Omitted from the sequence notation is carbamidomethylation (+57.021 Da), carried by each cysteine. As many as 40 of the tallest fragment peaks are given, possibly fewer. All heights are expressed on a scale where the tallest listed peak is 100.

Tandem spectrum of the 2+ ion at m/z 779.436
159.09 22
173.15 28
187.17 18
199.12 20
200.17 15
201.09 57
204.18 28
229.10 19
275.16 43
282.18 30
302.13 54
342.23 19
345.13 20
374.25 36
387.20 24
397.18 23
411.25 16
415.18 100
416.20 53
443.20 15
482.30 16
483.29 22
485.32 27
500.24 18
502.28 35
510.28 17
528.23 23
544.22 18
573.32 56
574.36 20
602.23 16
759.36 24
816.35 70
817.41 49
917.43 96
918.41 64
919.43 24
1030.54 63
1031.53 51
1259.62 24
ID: LSVDIITGWAQVAGK
P(correct): 99%
Alternatives: none
Formula: C71H116N18O21
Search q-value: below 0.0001
Taxon: Trichodesmium erythraeum
Precursor neutral mass: 1556.857 Da
Peak labels: 159.09 is imm W; 173.15 is a2; 187.17 is y2-NH3; 201.09 is b2; 204.18 is y2; 275.16 is y3; 282.18 is b3-H2O; 374.25 is y4; 387.20 is a4; 397.18 is b4-H2O; 415.18 is b4; 485.32 is y5-NH3; 500.24 is a5; 502.28 is y5; 510.28 is b5-H2O; 528.23 is b5; 573.32 is y6; 574.36 is y6 isotope; 759.36 is y7; 816.35 is y8; 917.43 is y9; 918.41 is y9 isotope; 1030.54 is y10; 1031.53 is y10 isotope

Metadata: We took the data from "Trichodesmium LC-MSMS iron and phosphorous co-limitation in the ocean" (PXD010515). The specimen is from Trichodesmium erythraeum IMS101. Digestion of the proteins employed trypsin. Note that the instrument was Orbitrap Fusion. Fragments were measured at unit resolution, so match them within 0.5 m/z.